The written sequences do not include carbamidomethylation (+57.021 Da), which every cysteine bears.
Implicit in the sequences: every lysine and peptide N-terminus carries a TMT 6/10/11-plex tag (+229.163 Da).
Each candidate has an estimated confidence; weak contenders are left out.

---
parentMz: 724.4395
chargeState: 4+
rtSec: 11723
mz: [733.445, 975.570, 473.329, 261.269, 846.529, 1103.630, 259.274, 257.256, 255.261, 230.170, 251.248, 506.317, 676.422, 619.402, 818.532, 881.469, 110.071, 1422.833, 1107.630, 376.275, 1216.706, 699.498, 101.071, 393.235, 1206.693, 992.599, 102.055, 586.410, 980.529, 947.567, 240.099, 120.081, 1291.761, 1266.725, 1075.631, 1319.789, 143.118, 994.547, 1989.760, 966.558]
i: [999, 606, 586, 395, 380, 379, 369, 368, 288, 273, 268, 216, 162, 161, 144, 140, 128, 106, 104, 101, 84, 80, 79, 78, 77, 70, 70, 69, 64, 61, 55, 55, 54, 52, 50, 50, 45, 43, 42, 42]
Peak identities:
y1: 376.28
y2: 473.33
y3: 586.41
y4: 699.50
b1: 393.24
b2: 506.32
b3: 619.40
b4: 676.42
b5: 733.45
b6: 846.53
b7: 975.57
b8: 1103.63
b9: 1216.71
a6: 818.53
a8: 1075.63
Imm-Q: 101.07
Imm-E: 102.06
Imm-H: 110.07
tag ion: 230.17
Possible identities:
- YLLGGLEQLVGVHKDDLLPK (prob. 99%)
Molecular formula: C126[13C]12H227N28[15N]3O35
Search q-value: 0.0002
Protein match: Eukaryotic translation initiation factor 5 (MGAL_10B091495, A0A8B6DGB3)
Residues: 325-344
Observed mass: 2893.729 Da

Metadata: Biological source: Mytilus galloprovincialis. Experimental condition: run type: fraction series; material: gills; mixed conditions: control, solvent control (acetone) and TDCPP 10 µg/L at 7 and 28 days; extract: high pH reversed-phase peptide fraction; fraction: fraction 7. Enzyme used for proteolysis: trypsin. Run on LTQ Orbitrap Elite.